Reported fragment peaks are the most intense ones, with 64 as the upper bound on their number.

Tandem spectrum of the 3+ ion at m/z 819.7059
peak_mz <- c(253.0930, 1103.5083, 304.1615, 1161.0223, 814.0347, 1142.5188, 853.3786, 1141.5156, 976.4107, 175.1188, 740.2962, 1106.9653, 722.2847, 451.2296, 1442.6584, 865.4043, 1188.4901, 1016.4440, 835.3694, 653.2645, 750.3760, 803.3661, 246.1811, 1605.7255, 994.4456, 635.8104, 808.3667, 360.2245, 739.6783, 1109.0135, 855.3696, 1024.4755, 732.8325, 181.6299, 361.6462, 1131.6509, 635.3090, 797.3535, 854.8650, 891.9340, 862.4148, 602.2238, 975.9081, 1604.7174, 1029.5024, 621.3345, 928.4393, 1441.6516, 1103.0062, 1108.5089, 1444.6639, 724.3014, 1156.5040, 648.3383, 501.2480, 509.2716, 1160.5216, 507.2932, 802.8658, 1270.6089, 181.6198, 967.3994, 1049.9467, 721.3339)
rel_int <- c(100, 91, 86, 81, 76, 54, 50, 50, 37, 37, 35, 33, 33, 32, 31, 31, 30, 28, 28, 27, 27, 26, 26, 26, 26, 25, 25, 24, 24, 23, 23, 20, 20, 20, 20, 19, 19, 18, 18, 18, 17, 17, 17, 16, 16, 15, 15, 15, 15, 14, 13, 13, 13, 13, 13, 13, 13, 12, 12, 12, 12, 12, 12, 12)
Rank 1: HDGTGGQSIYGDKFEDENFNVK
Estimated confidence: 0.99
Other candidates: n/a
Formula: C106H153N29O39
Theoretical neutral mass: 2456.0880 Da
Backbone bonds with an ion: 15 of 21
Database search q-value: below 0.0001
Measured neutral mass: 2456.096 Da
Fragment ions: y2 (246.1811); y3 (360.2245); y4 (507.2932); y5 (621.3345); y6 (750.3760); y7 (865.4043); y8 (994.4456); y9 (1141.5156); y10²⁺ (635.3090); y12 (1441.6516); y12²⁺ (721.3339); y13 (1604.7174); y13²⁺ (802.8658); y20²⁺ (1103.0062); y21²⁺ (1160.5216); b2 (253.0930); b7 (653.2645); b8 (740.2962); b9 (853.3786); b10 (1016.4440); b12 (1188.4901); b18²⁺ (975.9081); b8-H2O (722.2847); b8-H2O²⁺ (361.6462); b9-H2O (835.3694); b18-NH3²⁺ (967.3994); precursor-NH3³⁺ (814.0347); y10²⁺+i (635.8104); b18²⁺+i (976.4107); y9+i (1142.5188); y13+i (1605.7255)

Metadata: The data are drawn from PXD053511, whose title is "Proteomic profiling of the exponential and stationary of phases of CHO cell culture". Taxon: Cricetulus griseus. Sample details: strain: CHO-K1GS (non-antibody producing); material: cell pellet; medium: CD FortiCHO with 4 mM L-glutamine; treatment: cycloheximide before harvest; dose: 100 µg/ml for 5 min; time: 96 h (exponential phase). The digest was prepared with trypsin. The measurements used Orbitrap Eclipse as the mass spectrometer and HCD for fragmentation.